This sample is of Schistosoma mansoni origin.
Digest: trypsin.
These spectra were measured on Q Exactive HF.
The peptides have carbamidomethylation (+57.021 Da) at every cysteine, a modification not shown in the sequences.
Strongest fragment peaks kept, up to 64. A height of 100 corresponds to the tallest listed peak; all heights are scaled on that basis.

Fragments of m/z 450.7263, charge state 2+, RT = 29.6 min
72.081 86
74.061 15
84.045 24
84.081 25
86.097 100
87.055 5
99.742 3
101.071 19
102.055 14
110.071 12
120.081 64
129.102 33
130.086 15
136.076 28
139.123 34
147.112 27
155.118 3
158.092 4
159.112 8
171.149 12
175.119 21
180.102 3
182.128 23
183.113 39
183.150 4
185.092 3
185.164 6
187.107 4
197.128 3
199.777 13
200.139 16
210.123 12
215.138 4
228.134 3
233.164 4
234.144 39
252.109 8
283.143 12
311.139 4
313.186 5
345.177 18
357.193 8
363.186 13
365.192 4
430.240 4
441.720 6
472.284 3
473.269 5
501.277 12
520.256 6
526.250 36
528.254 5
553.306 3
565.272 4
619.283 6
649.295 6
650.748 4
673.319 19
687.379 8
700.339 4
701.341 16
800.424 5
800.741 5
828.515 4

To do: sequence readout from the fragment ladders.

Precursor m/z 450.7263, charge 2+, neutral mass 899.438 Da.

y ladder from the C-terminus, baseline water + proton = 19.018:
y1 147.112: +128.094 = K
y2 234.144: +87.032 = S
y3 363.186: +129.042 = E
y4 526.250: +163.064 = Y
y5 673.319: +147.069 = F
Beyond the last y ion, up to the whole peptide (MH+): 227.13 = a gap consistent with A + R, or L/I + N, or Q + V

Reading, N- to C-terminus: [gap 227.13]FYESK (unresolved stretches are given as masses).

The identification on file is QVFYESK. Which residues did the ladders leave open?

The gap of 227.13 is QV, calculated 227.127.
The whole peptide comes to 899.439 Da, against 899.438 measured.

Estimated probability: 99%
Peak identities:
mz,ion
147.112,y1
234.144,y2
363.186,y3
526.250,y4
673.319,y5
228.134,b2
129.102,y1-H2O
130.086,y1-NH3
345.177,y3-H2O
210.123,b2-H2O
357.193,b3-H2O
520.256,b4-H2O
649.295,b5-H2O
101.071,a1
200.139,a2
441.720,precursor-H2O++
283.143,internal-FY-CO
311.139,internal-FY
72.081,imm V
84.045,imm E-H2O
84.081,imm K-NH3
102.055,imm E
120.081,imm F
136.076,imm Y